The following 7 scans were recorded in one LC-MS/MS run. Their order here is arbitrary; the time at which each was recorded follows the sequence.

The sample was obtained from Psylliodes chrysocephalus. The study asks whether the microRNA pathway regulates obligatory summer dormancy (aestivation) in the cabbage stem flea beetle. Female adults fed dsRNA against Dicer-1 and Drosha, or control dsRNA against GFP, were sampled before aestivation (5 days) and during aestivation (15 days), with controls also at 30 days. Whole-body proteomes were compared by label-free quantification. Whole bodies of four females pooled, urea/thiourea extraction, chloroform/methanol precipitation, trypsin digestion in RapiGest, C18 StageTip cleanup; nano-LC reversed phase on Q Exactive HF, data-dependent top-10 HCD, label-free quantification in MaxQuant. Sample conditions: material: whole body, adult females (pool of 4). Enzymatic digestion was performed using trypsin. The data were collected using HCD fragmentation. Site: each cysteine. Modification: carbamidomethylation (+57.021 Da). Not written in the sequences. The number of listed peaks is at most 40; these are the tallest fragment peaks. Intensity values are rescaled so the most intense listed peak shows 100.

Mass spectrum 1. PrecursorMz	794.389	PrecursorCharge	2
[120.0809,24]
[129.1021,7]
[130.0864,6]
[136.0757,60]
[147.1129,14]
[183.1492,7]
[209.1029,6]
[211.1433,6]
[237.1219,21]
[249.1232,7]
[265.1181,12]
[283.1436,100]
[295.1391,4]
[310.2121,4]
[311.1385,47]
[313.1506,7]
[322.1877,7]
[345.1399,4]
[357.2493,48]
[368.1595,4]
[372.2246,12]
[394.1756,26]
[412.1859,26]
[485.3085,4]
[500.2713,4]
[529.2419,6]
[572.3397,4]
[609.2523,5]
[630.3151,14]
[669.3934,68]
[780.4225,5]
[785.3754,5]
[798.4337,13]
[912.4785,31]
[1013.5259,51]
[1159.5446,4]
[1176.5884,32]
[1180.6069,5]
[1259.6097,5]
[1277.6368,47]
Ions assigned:
147.11 → y1 +K
357.25 → y3 +PI
485.31 → y4 +Q
572.34 → y5 +S
669.39 → y6 +P
798.43 → y7 +E
912.48 → y8 +N
1013.53 → y9 +T
1176.59 → y10 +Y
1277.64 → y11 +T
311.14 → b2 +YF
412.19 → b3 +T
129.10 → y1-H2O
130.09 → y1-NH3
780.42 → y7-H2O
630.32 → y11-H2O^2
394.18 → b3-H2O
283.14 → a2
785.38 → parent-H2O^2
183.15 → internal PI-CO
211.14 → internal PI
237.12 → internal TY-CO
249.12 → internal FT
265.12 → internal TY
295.14 → internal PSQ-H2O
313.15 → internal PSQ
345.14 → internal TNE
120.08 → immonium F
136.08 → immonium Y
Sequence: YFTYTNEPSQPIK
ID confidence: 0.99
Close rivals: none close
Elution time: 33.1 minutes

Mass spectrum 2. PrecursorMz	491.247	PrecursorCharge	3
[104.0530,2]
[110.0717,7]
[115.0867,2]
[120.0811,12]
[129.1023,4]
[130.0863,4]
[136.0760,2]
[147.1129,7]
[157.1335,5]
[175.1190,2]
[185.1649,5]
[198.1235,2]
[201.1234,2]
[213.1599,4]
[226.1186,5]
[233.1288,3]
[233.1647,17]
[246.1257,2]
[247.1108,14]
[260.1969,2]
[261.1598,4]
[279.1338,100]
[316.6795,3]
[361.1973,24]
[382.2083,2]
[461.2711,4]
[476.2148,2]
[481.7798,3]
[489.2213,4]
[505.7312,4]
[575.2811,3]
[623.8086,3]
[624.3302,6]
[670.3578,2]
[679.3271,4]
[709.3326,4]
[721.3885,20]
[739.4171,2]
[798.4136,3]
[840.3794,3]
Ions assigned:
147.11 → y1 +K
260.20 → y2 +I
709.33 → y6
840.38 → y7 +M
489.22 → y8^2 +H
623.81 → y11^2 +VGI
226.12 → b2 +PQ
382.21 → b4 +VG
316.68 → b6^2 +IH
505.73 → b9^2 +MSC
129.10 → y1-H2O
130.09 → y1-NH3
679.33 → y12-NH3^2
198.12 → a2
104.05 → immonium M
110.07 → immonium H
Sequence: PQVGIHMSCMAIK
ID confidence: 0.99
Close rivals: none close
Elution time: 30.7 minutes

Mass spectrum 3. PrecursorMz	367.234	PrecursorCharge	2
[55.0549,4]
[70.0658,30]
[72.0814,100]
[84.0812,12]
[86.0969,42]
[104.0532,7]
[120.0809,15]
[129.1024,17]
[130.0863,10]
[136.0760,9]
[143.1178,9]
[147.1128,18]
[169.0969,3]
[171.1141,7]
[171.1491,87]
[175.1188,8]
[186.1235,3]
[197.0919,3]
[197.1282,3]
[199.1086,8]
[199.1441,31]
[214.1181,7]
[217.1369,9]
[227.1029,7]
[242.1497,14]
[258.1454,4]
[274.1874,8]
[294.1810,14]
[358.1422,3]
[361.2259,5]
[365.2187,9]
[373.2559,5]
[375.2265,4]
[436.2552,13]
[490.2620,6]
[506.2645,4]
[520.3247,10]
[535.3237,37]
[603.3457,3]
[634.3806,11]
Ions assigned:
147.11 → y1 +K
294.18 → y2 +F
365.22 → y3 +A
436.26 → y4 +A
535.32 → y5 +V
199.14 → b2 +VV
129.10 → y1-H2O
130.09 → y1-NH3
171.15 → a2
143.12 → internal VA-CO
171.11 → internal VA
242.15 → internal VAA
72.08 → immonium V
84.08 → immonium K-NH3
120.08 → immonium F
Sequence: VVVAAFK
ID confidence: 0.99
Close rivals: none close
Elution time: 24.8 minutes

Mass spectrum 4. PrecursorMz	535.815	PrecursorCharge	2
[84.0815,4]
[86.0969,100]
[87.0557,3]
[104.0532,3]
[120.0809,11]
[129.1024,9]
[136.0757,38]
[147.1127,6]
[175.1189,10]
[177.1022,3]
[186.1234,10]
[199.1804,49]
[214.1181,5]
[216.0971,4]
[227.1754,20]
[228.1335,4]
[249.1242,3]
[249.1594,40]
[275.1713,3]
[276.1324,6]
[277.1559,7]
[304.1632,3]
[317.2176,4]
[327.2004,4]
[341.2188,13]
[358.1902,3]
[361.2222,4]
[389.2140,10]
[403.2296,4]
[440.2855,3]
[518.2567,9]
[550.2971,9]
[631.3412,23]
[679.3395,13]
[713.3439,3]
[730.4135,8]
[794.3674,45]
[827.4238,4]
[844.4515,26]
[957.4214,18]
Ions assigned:
147.11 → y1 +K
275.17 → y2 +Q
389.21 → y3 +N
518.26 → y4 +E
631.34 → y5 +L
730.41 → y6 +V
844.45 → y7 +N
227.18 → b2 +LL
341.22 → b3 +N
440.29 → b4 +V
129.10 → y1-H2O
827.42 → y7-NH3
199.18 → a2
186.12 → internal NV-CO
214.12 → internal NV
228.13 → internal LN
327.20 → internal LNV
84.08 → immonium K-NH3
86.10 → immonium L/I
87.06 → immonium N
Sequence: LLNVLENQK
ID confidence: 0.99
Close rivals: none close
Elution time: 32.0 minutes

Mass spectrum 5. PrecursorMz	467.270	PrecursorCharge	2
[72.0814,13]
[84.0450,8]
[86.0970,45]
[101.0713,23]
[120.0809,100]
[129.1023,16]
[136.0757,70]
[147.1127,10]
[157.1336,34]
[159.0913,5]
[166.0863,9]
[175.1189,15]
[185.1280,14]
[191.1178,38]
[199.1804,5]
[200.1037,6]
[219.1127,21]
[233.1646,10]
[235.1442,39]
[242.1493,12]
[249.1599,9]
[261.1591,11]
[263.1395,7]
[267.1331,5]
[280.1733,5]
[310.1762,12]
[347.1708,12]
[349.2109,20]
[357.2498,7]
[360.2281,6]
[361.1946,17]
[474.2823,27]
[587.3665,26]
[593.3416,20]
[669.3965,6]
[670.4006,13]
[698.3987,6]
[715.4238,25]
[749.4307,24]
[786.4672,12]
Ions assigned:
175.12 → y1 +R
361.19 → y2 +W
474.28 → y3 +L
587.37 → y4 +I
715.42 → y5 +Q
786.47 → y6 +A
219.11 → b2 +FA
347.17 → b3 +Q
698.40 → y5-NH3
191.12 → a2
200.10 → internal AQ
242.15 → internal QI
84.05 → immonium Q-NH3
86.10 → immonium L/I
101.07 → immonium Q
120.08 → immonium F
159.09 → immonium W
Sequence: FAQILWR
ID confidence: 0.99
Close rivals: none close
Elution time: 45.1 minutes

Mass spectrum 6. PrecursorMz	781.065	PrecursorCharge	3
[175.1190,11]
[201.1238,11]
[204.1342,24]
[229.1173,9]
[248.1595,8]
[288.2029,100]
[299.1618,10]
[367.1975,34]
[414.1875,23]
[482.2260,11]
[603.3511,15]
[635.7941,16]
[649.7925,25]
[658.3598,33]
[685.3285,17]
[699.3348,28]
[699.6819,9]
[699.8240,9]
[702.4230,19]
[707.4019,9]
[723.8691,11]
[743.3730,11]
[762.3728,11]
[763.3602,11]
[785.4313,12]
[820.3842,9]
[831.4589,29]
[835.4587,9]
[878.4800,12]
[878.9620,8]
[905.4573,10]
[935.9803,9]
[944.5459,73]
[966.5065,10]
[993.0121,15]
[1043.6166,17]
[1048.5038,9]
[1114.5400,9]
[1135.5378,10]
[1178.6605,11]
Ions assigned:
175.12 → y1 +R
288.20 → y2 +L
603.35 → y5 +TVD
702.42 → y6 +V
831.46 → y7 +E
944.55 → y8 +L
1043.62 → y9 +V
785.43 → y13^2
878.48 → y15^2 +AD
935.98 → y16^2 +D
993.01 → y17^2 +N
1114.54 → y19^2 +N(deam)Q
743.37 → y19^3
229.12 → b2 +IN(deam)
649.79 → b11^2
699.33 → b12^2 +V
820.38 → b14^2 +LE
1048.50 → y18-NH3^2
201.12 → a2
Sequence: IN(deam)QNDADKFNHVLEVTVDLR
ID confidence: 0.95
Close rivals: none close
Elution time: 56.1 minutes

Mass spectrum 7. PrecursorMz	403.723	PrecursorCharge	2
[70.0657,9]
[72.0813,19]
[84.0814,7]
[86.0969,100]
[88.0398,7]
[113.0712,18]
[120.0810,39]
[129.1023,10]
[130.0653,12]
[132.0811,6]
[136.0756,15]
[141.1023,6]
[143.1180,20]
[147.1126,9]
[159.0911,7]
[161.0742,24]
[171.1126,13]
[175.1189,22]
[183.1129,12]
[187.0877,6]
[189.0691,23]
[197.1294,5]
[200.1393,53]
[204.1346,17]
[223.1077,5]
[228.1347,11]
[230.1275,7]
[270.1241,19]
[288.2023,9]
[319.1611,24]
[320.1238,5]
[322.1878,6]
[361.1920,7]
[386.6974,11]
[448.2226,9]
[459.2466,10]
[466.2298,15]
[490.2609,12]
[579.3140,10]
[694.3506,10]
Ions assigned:
147.11 → y1 +K
204.13 → y2 +G
319.16 → y3 +N(deam)
466.23 → y4 +F
579.31 → y5 +L
228.13 → b2 +NL
129.10 → y1-H2O
448.22 → y4-H2O
200.14 → a2
320.12 → internal FN(deam)G
84.08 → immonium K-NH3
86.10 → immonium L/I
120.08 → immonium F
Sequence: NLLFN(deam)GK
ID confidence: 0.99
Close rivals: none close
Elution time: 35.0 minutes